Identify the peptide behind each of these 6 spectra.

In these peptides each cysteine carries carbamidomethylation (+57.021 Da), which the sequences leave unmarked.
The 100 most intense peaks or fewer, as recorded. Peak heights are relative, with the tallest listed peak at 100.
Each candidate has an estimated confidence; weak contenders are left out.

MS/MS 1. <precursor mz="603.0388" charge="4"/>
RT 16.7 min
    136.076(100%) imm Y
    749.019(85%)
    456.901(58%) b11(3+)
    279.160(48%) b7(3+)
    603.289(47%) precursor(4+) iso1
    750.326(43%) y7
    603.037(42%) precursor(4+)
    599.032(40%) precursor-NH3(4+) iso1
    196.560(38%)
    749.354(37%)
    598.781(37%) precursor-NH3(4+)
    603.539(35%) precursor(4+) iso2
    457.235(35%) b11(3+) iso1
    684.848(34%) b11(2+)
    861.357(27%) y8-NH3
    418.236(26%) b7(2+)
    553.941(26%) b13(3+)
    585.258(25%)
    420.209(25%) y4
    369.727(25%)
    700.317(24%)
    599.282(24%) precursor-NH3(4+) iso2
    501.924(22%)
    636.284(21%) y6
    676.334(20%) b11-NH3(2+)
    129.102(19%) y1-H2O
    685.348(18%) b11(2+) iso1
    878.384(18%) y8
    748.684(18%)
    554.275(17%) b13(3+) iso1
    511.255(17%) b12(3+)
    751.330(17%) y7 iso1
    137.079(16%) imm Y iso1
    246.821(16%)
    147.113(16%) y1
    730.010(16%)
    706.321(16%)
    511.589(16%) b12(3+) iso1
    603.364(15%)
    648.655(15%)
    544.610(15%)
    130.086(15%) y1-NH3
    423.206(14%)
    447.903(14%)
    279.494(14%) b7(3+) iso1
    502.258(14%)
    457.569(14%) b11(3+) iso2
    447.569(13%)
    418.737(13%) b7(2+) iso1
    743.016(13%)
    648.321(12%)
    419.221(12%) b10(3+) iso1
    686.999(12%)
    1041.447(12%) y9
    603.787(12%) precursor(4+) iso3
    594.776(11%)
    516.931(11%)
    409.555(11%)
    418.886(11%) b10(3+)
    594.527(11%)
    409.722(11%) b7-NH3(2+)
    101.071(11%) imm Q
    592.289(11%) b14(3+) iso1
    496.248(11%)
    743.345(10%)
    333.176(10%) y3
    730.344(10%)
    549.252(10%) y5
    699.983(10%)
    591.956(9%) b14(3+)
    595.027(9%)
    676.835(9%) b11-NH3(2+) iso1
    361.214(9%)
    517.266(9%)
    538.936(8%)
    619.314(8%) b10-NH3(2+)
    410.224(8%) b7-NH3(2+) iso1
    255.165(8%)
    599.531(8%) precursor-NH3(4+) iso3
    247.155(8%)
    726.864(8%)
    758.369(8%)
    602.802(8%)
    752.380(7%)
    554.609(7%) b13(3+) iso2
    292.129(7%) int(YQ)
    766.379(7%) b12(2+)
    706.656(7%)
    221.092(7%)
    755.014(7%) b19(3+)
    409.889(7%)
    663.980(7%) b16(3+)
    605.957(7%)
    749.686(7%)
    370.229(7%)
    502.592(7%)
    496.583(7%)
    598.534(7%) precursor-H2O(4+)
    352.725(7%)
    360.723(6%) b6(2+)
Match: RRGPPRN[+0.9840]YQQNYQNSESGEK
How sure: highly likely
Could also be: RRGPPRNYQ[+0.9840]QNYQNSESGEK (less likely)
The fragments leave the site open.
Monoisotopic mass: 2408.1217 Da
Precursor mass error: +1.8 ppm

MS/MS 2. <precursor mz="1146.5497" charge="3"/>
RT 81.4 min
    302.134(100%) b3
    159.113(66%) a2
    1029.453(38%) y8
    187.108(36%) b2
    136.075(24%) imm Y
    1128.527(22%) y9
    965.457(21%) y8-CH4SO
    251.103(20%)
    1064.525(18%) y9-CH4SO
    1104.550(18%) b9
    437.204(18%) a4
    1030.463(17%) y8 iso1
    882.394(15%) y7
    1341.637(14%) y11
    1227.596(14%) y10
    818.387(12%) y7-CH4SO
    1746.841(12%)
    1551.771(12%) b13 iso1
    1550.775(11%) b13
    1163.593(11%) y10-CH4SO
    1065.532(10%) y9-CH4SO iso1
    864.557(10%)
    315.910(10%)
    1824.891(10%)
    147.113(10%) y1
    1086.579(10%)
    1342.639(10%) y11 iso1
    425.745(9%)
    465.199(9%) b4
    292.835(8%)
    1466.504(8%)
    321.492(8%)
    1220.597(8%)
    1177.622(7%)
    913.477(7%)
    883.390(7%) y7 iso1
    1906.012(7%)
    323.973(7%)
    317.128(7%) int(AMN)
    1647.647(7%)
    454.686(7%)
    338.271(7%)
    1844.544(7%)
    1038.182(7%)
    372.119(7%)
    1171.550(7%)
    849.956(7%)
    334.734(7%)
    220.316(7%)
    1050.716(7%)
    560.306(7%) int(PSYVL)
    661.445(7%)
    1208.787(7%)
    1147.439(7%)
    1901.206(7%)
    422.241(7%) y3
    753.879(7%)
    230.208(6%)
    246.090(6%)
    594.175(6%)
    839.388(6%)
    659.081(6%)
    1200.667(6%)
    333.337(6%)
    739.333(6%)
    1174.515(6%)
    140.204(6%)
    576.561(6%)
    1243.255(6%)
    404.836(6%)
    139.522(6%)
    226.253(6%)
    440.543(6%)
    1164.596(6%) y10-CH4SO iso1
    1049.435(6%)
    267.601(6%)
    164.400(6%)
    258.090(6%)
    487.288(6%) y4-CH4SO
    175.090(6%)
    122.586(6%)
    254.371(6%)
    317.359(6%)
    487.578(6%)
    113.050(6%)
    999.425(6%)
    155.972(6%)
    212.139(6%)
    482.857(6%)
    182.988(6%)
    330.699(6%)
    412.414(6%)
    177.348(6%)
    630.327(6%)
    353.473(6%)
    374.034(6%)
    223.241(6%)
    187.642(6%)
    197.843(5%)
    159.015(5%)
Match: SVDYPCLLRPSYVLSGSAMNVVFSEDEM[+15.9949]KK
How sure: highly likely
Could also be: none
Monoisotopic mass: 3436.6353 Da
Precursor mass error: -2.3 ppm

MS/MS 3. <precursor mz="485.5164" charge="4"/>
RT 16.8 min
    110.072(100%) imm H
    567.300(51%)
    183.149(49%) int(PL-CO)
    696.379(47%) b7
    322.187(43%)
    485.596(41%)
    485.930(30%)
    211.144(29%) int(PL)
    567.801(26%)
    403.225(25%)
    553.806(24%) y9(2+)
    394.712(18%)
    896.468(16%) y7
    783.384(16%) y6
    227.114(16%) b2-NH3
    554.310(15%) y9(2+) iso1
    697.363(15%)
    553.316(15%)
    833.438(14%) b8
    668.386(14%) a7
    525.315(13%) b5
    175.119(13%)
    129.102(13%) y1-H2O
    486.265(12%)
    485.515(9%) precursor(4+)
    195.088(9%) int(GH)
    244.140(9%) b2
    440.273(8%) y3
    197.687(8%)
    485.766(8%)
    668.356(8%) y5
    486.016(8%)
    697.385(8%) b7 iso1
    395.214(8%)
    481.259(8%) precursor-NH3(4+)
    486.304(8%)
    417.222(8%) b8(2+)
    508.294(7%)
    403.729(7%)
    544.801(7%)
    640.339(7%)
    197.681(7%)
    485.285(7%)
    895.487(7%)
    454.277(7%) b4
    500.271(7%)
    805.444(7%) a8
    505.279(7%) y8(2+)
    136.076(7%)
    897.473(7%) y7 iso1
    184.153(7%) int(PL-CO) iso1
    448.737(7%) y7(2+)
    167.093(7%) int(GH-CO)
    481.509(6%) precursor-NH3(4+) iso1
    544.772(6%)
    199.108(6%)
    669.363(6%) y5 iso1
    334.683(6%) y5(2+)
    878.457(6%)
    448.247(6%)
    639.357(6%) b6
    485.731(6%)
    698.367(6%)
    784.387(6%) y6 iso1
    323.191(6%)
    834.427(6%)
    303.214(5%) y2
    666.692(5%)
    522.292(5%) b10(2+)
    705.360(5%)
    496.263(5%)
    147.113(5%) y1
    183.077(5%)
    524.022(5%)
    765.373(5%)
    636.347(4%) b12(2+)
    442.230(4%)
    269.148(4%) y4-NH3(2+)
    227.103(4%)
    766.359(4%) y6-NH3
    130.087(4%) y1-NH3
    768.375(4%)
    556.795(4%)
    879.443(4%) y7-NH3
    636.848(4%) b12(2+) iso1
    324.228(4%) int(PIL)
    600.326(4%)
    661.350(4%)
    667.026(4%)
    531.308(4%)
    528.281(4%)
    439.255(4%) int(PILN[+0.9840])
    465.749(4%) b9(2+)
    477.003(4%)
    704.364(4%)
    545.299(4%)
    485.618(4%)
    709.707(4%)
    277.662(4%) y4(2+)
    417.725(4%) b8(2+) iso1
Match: SRPLANGHPILN[+0.9840]NNHRK
How sure: almost certain
Could also be: none
Monoisotopic mass: 1938.0296 Da
Precursor mass error: +3.5 ppm

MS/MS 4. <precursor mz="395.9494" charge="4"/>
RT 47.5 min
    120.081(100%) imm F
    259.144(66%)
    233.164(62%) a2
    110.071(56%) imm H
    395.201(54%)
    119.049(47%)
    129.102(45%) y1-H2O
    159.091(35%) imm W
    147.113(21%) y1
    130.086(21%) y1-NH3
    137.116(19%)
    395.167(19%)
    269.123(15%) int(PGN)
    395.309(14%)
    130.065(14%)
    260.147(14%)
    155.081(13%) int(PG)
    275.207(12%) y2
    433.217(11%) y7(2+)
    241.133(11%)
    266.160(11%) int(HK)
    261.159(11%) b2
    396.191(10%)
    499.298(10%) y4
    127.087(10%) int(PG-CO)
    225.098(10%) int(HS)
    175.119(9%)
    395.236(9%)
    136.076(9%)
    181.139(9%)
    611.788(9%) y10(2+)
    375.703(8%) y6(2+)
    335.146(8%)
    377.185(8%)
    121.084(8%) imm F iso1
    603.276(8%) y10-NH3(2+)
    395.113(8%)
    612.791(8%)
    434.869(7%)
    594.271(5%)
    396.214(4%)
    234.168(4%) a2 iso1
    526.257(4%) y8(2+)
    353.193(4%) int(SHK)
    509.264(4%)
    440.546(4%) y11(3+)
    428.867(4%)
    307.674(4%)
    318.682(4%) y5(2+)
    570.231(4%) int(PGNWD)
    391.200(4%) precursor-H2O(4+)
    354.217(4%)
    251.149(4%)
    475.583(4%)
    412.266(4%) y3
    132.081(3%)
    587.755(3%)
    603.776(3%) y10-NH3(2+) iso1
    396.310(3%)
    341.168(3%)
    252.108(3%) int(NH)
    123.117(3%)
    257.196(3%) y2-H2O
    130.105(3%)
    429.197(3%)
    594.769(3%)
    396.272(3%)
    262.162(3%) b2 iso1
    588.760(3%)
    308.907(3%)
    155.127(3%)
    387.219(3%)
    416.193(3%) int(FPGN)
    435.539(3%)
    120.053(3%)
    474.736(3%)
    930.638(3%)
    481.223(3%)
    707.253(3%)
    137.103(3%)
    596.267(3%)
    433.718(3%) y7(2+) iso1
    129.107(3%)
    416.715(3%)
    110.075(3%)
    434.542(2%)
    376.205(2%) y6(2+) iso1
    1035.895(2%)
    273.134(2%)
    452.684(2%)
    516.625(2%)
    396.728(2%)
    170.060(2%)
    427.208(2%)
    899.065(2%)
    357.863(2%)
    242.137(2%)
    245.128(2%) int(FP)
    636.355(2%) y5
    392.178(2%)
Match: IFPGNWDNHSHKK selected as M+1
How sure: highly likely
Could also be: none
Monoisotopic mass: 1578.7692 Da

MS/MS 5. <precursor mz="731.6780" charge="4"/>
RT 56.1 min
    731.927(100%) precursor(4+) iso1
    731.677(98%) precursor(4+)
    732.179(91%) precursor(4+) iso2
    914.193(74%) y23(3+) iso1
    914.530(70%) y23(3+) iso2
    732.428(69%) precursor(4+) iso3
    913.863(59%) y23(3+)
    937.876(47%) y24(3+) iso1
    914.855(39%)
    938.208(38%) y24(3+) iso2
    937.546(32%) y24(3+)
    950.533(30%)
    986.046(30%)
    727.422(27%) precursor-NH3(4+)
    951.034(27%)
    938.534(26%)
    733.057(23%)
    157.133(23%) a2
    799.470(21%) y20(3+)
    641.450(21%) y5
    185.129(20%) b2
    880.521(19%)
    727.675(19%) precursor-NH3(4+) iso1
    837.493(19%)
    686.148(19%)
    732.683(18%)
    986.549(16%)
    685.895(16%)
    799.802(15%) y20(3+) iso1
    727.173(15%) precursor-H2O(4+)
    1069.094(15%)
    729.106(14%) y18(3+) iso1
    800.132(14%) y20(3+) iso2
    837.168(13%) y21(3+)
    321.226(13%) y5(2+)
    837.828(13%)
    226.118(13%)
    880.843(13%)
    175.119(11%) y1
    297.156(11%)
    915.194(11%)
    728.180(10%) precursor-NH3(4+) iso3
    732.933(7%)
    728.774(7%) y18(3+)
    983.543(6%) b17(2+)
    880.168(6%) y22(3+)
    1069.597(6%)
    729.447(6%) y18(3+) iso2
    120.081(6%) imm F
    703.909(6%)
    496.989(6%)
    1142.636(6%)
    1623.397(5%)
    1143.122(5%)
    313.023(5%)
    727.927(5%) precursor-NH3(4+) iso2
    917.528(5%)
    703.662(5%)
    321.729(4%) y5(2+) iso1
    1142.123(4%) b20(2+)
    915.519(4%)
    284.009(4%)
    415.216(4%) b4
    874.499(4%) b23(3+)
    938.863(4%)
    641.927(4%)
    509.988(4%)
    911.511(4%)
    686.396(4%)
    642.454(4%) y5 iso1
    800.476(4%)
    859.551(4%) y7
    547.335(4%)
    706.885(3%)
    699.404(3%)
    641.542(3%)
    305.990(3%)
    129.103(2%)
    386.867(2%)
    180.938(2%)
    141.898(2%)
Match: LATELPDAELRRTLWSLVAFPKLKR
How sure: highly likely
Could also be: none
Monoisotopic mass: 2922.6807 Da
Precursor mass error: +0.7 ppm

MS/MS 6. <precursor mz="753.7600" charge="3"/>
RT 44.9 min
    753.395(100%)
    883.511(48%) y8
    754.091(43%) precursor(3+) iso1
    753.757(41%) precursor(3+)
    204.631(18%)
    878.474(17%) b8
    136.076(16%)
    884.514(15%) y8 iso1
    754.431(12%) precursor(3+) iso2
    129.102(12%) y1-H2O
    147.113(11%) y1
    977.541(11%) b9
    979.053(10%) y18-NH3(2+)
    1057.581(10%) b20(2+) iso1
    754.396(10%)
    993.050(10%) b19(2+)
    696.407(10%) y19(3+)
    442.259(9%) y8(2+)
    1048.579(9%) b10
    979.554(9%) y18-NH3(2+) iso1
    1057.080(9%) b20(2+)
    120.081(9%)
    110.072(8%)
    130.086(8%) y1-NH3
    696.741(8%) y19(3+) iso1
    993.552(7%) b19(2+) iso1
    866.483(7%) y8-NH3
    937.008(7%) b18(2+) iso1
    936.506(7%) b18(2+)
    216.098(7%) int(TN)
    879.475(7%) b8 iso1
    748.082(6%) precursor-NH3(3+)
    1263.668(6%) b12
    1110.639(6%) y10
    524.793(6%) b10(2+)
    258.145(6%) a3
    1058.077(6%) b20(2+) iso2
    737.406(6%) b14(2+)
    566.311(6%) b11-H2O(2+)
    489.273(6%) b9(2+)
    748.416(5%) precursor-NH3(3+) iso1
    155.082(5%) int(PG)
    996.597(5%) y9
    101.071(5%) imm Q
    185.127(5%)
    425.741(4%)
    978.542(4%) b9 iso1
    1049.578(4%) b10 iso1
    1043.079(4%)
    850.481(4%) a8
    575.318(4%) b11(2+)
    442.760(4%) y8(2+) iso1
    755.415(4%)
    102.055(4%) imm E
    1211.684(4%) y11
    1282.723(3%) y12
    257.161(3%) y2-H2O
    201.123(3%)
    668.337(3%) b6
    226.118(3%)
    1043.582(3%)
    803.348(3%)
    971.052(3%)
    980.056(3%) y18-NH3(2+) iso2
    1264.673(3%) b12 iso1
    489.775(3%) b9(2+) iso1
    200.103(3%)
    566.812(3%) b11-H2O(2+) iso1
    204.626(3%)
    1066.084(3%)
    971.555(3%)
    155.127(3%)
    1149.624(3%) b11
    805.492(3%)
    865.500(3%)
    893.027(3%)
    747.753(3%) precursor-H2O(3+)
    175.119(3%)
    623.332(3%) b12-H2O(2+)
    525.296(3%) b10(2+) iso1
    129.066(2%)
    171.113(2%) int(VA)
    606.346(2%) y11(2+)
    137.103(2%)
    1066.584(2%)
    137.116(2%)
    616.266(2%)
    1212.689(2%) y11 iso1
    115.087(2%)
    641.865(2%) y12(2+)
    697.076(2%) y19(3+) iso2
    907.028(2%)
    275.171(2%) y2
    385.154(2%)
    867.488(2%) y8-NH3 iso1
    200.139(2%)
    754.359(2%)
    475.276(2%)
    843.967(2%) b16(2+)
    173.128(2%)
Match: GDLPREPLVATNLPGRGQLQK
How sure: almost certain
Could also be: none
Monoisotopic mass: 2258.2495 Da
Precursor mass error: +3.8 ppm

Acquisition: In terms of species, the sample is from Homo sapiens. The proteins underwent trypsin digestion. Fragmentation used: HCD.